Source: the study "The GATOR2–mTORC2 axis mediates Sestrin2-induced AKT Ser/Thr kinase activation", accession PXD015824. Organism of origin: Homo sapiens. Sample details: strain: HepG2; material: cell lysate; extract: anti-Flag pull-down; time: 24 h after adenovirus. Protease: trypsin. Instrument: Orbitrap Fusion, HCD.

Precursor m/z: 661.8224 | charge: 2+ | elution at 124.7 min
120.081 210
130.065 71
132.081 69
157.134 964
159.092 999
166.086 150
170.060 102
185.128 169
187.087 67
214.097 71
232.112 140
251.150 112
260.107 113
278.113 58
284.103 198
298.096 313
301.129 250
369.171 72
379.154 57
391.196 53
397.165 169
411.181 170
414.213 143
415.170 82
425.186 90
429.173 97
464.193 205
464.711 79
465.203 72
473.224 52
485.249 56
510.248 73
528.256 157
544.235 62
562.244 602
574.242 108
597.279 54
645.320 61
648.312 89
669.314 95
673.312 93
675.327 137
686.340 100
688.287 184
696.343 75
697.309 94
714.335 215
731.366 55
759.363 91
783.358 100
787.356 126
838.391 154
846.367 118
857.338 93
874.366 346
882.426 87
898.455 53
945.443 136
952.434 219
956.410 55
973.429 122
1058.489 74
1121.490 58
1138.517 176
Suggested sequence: AIWNYIHC(cam)VF
Match confidence: confident, 99%
Elemental formula: C64H87N15O14S
Theoretical neutral mass: 1321.6278 Da
Precursor error: +1.9 ppm
Share of listed intensity explained: 65%
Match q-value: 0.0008
Measured neutral mass: 1321.630 Da
Annotation: y1+ 166.086, y3+ 425.186, y4+ 562.244, y5+ 675.327, y6+ 838.391, y7+ 952.434, y8+ 1138.517, b2+ 185.128, b4+ 485.249, b5+ 648.312, b7+ 898.455, b8+ 1058.489, y4-H2O+ 544.235, y8-NH3+ 1121.490, a2+ 157.134, int C(cam)V-CO 232.112, int IH 251.150, int C(cam)V 260.107, int NY 278.113, int HC(cam) 298.096, int WN 301.129, int NYI 391.196, int HC(cam)V 397.165, int IHC(cam) 411.181, int IWN 414.213, int WNY 464.193, int IHC(cam)V 510.248, int NYIH 528.256, int YIHC(cam) 574.242, Imm-F 120.081, Imm-W 159.092